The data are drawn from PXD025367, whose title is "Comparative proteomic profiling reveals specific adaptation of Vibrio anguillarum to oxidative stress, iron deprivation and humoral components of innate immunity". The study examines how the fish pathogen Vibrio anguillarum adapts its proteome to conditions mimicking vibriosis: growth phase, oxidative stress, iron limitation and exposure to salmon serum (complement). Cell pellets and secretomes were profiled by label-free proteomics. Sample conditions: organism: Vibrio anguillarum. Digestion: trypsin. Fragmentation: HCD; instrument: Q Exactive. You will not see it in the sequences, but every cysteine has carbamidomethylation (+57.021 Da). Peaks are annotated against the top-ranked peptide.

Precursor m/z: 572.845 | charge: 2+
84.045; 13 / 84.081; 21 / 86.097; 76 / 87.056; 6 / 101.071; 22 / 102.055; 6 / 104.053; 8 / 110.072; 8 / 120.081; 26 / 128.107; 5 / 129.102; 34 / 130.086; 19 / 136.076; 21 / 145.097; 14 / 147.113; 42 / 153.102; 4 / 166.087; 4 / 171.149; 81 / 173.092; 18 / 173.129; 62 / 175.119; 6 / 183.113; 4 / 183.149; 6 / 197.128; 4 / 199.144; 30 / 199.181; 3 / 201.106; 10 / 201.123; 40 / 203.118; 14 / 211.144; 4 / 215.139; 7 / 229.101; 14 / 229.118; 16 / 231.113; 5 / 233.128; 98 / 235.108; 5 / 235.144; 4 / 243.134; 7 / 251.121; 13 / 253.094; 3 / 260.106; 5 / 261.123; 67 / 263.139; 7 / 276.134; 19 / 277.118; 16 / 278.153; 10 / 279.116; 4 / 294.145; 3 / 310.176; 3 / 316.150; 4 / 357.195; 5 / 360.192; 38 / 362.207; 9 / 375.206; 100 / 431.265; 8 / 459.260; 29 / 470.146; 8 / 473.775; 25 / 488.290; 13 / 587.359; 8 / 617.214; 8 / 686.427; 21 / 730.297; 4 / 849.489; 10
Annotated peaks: 147.113 = y1 +K; 278.153 = y2 +M; 375.206 = y3 +P; 488.290 = y4 +I; 587.359 = y5 +V; 686.427 = y6 +V; 849.489 = y7 +Y; 473.775 = y8²⁺ +P; 199.144 = b2 +VV; 459.260 = b4 +PY; 129.102 = y1-H2O; 130.086 = y1-NH3; 261.123 = y2-NH3; 357.195 = y3-H2O; 171.149 = a2; 431.265 = a4; 183.149 = internal-IP-CO; 197.128 = internal-VP; 201.106 = internal-PM-CO; 211.144 = internal-IP; 229.101 = internal-PM; 235.144 = internal-YV-CO; 263.139 = internal-YV; 360.192 = internal-VPY; 362.207 = internal-YVV; 84.081 = immonium K-NH3; 86.097 = immonium L/I; 104.053 = immonium M; 136.076 = immonium Y
Candidates, best first:
- VVPYVVIPMK (almost certain)
Modified residues: none | Formula: C56H93N11O12S | Theoretical neutral mass: 1143.6726 Da | Share of listed intensity explained: 60% | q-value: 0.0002 | Neutral mass: 1143.675 Da | Residues the ladder does not order: none